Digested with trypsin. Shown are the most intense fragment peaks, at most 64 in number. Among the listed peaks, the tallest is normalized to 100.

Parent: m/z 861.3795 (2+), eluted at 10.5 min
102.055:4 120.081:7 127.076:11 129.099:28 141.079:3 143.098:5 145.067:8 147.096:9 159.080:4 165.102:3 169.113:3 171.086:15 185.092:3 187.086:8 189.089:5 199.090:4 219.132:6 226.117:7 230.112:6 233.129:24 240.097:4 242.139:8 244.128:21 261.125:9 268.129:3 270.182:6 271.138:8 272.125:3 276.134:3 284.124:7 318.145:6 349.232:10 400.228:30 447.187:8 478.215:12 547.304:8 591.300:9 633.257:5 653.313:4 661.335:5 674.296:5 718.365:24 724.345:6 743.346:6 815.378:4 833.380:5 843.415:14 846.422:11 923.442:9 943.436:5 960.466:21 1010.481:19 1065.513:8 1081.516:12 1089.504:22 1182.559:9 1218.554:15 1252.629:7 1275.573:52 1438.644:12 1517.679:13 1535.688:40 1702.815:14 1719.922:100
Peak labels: y3+ 400.228, y4+ 547.304, y5+ 661.335, y6+ 718.365, y7+ 846.422, y8+ 960.466, y9+ 1089.504, y10+ 1218.554, y11+ 1275.573, y12+ 1438.644, y13+ 1535.688, b3+ 284.124, b4+ 447.187, b6+ 633.257, y8-NH3+ 943.436, y13-H2O+ 1517.679, PYG internal 318.145, imm E 102.055, imm F 120.081
Possible identities:
- ADPYGEENQGNFPQR 99%
Modifications: none
Molecular formula: C73H104N22O27
Calculated mass: 1720.7441 Da
Bonds covered: 11 of 14